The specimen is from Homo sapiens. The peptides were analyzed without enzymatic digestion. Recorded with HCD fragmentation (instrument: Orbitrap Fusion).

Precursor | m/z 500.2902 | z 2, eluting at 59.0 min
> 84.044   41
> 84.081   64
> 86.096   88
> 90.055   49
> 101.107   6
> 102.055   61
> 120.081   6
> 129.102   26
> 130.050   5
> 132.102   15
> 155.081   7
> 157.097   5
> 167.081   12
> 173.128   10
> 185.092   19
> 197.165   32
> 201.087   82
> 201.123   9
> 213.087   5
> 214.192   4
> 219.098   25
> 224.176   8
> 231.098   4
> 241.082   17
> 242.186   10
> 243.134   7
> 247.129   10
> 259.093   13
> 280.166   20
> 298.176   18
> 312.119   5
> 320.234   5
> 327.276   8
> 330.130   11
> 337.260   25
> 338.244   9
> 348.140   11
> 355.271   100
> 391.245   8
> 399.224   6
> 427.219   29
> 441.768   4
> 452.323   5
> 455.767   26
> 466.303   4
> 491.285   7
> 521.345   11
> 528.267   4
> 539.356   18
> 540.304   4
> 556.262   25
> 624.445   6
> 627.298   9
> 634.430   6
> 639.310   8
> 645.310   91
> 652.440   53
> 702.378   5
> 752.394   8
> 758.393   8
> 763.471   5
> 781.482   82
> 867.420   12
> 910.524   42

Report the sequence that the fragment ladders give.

From precursor m/z 500.2902 and charge 2+, the neutral mass comes to 998.566 Da.

Start at 19.018 (water plus a proton) and follow the y series from the C-terminus:
y1 90.055: +71.037 = A
y2 219.098: +129.043 = E
y3 348.140: +129.042 = E
y ion 645.310: +297.170 = a gap, left open
y ion 758.393: +113.083 = L/I
From the last y ion up to MH+: 241.18 = maybe K + L/I; order not shown

b ions, from the N-terminus, starting at a proton (1.007):
b2 242.186: +241.179 = maybe K + L/I; order not shown
b3 355.271: +113.085 = L/I
b4 452.323: +97.052 = P
b5 539.356: +87.033 = S
b6 652.440: +113.084 = L/I
b7 781.482: +129.042 = E
b8 910.524: +129.042 = E
The whole peptide (MH+ - H2O) lies 71.04 above the last b ion, matching A

From these steps alone: [241.179 Da]LPSLEEA. Mass does not tell L from I, so L stands for either.

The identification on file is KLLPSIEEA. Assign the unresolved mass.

241.179: KL, 241.179 by calculation
Its calculated mass is 998.565 Da, and the precursor gives 998.566.

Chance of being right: 99%
Marked peaks: 355.271 is b3, 645.310 is y6, 86.096 is immonium L/I, 201.087 is y2-H2O, 781.482 is b7, 84.081 is immonium K-NH3, 102.055 is immonium E, 652.440 is b6, 90.055 is y1, 910.524 is b8, 84.044 is immonium E-H2O, 427.219 is internal PSIE, 455.767 is b8 2+, 337.260 is b3-H2O, 556.262 is internal PSIEE, 219.098 is y2, 280.166 is internal LPS-H2O, 185.092 is internal PS, 298.176 is internal LPS, 539.356 is b5, 241.082 is internal EE-H2O, 259.093 is internal EE, 167.081 is internal PS-H2O, 521.345 is b5-H2O, 330.130 is y3-H2O, 348.140 is y3, 173.128 is internal SI-CO, 242.186 is b2, 201.123 is internal SI, 338.244 is b3-NH3, 627.298 is y6-H2O, 327.276 is a3, 224.176 is b2-H2O, 758.393 is y7, 391.245 is b7 2+, 243.134 is internal IE, 491.285 is prec-H2O 2+, 101.107 is a1, 634.430 is b6-H2O, 624.445 is a6, 157.097 is internal PS-CO, 763.471 is b7-H2O, 452.323 is b4, 231.098 is internal EE-CO, 214.192 is a2